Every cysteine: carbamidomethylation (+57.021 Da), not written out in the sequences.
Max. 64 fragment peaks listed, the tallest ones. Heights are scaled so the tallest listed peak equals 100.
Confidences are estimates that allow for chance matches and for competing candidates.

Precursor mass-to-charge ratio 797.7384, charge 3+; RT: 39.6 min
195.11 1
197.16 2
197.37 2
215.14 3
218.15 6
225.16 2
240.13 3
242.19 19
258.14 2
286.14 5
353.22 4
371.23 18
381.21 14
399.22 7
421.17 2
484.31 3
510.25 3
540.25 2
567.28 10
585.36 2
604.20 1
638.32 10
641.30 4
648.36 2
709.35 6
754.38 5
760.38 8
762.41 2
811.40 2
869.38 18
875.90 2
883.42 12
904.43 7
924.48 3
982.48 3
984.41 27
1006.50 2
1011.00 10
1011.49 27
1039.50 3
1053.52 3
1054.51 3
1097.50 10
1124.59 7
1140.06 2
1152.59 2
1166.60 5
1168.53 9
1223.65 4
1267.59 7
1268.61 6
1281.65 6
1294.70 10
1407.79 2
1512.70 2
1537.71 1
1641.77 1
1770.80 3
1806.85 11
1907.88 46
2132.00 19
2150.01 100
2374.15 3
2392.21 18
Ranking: {"LKELTGGRGPDVAIDCAAGEYAK": "99%"}
PTMs: only the fixed ones; Molecular formula: C102H167N29O35S; Intensity explained: 74%; Cleavages seen: 15 of 22; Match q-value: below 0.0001; Observed mass: 2390.193 Da; Order not fixed by the main ion series: L1-K2, G6-D11, A22-K23
Annotated peaks: int LT = 215.14, y2 = 218.15, b2-17 = 225.16, int KE-18 = 240.13, b2 = 242.19, int KE = 258.14, int DVA = 286.14, b3-18 = 353.22, b3 = 371.23, y3 = 381.21, int DVAI = 399.22, int AGEY = 421.17, b4 = 484.31, y4 = 510.25, y10-18^2+ = 540.25, y5 = 567.28, b5 = 585.36, y6 = 638.32, y7 = 709.35, y8 = 869.38, y9 = 984.41, y20^2+ = 1011.00, y10 = 1097.50, b11 = 1124.59, y11 = 1168.53, b12 = 1223.65, y12 = 1267.59, b13 = 1294.70, b14 = 1407.79, y18 = 1806.85, y19 = 1907.88, y21-18 = 2132.00, y21 = 2150.01

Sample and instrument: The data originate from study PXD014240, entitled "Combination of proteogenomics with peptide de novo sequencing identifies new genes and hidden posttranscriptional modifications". Organism of origin: Sordaria macrospora. Recorded for this sample: strain: R19027 (wild type); genotype: wild type; genome: PRJNA391581; material: mycelium; time: 7 days; medium: BMM liquid medium; method: trypsin digestion, pH 8. Digestion: trypsin.